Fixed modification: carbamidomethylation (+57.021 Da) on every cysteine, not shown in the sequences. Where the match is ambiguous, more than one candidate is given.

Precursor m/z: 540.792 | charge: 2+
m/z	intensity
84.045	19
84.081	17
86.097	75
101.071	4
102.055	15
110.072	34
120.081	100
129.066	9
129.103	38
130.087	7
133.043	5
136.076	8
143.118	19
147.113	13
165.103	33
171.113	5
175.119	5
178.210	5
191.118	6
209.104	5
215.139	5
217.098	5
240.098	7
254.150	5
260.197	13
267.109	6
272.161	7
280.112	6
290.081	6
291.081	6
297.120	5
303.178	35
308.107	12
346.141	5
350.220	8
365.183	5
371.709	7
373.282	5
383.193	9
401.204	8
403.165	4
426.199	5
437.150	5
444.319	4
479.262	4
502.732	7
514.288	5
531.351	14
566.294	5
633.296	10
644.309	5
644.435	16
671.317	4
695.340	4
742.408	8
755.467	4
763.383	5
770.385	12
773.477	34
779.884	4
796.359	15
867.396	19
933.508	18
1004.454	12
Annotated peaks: 120.081 -> F immonium; 86.097 -> L/I immonium; 129.103 -> y1-H2O; 773.477 -> y7; 84.045 -> E-H2O immonium; 933.508 -> y8; 84.081 -> K-NH3 immonium; 644.435 -> y6; 102.055 -> E immonium; 531.351 -> y5; 147.113 -> y1; 260.197 -> y2; 308.107 -> b2; 401.204 -> internal ELSA; 130.087 -> y1-NH3; 272.161 -> internal LSA; 290.081 -> internal CE; 280.112 -> a2; 437.150 -> b3; 373.282 -> y3; 254.150 -> internal LSA-H2O; 133.043 -> C(cam) immonium; 755.467 -> y7-H2O; 403.165 -> internal CEL; 444.319 -> y4
Best match: FCELSAILK [secure]
PTMs: only the fixed ones | Elemental formula: C49H81N11O14S | Calculated mass: 1079.5685 Da | Stretches of unproven order: none

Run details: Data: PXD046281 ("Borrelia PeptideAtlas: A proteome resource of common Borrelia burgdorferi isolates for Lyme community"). The specimen is from Borreliella burgdorferi. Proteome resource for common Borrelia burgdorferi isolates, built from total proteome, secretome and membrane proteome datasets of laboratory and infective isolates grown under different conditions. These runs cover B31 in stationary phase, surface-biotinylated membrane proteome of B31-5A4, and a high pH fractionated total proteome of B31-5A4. Sample details: run type: fraction series; strain: B31-5A4; extract: total proteome, high pH reversed-phase fractionation; fraction: fraction 7.